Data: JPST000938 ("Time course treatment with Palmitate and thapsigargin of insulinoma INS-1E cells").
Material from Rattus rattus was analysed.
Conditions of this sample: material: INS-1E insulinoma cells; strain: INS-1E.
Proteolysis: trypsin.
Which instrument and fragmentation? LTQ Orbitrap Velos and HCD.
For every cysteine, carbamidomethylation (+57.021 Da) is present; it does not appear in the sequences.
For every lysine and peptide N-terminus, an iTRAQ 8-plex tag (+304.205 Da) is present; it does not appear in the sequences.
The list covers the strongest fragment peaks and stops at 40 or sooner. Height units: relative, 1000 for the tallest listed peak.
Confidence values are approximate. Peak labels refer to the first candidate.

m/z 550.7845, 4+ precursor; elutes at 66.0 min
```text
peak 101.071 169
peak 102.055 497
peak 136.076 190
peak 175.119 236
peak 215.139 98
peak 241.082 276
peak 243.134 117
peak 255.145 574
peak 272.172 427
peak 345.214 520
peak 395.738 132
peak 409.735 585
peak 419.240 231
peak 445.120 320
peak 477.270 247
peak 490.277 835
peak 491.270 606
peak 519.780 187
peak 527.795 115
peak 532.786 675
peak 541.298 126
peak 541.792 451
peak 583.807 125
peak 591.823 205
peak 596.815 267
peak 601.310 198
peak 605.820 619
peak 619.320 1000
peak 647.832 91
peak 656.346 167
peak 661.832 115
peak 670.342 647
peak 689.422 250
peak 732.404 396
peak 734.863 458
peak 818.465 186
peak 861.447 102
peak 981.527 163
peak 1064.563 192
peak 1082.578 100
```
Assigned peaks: {"immonium Q": 101.071, "immonium E": 102.055, "immonium Y": 136.076, "y1": 175.119, "int(EI-CO)": 215.139, "int(EI)": 243.134, "y2-NH3": 255.145, "y2": 272.172, "b3++": 345.214, "b4++": 409.735, "y3": 419.240, "y4": 490.277, "b5++": 491.270, "b6-H2O++": 532.786, "b6++": 541.792, "b7-H2O++": 596.815, "y5-H2O": 601.310, "b7++": 605.820, "y5": 619.320, "b8-NH3++": 661.832, "b8++": 670.342, "b3": 689.422, "y6": 732.404, "b9++": 734.863, "b4": 818.465, "y7": 861.447, "b5": 981.527, "b6-H2O": 1064.563, "b6": 1082.578}
Peptide matches:
1. RLDEYTQEEIEAFPR, probability 99%
Mods: only the fixed ones
Molecular formula: C90[13C]7H150N25[15N]O32
Theoretical neutral mass: 2199.1115 Da
Error: -1.2 ppm
Explained intensity: 85%
Source protein: Large ribosomal subunit protein uL13m (Mrpl13, F7FDQ1)
Residues: 154-168
Neutral mass: 2199.109 Da
Stretches of unproven order: R1-D3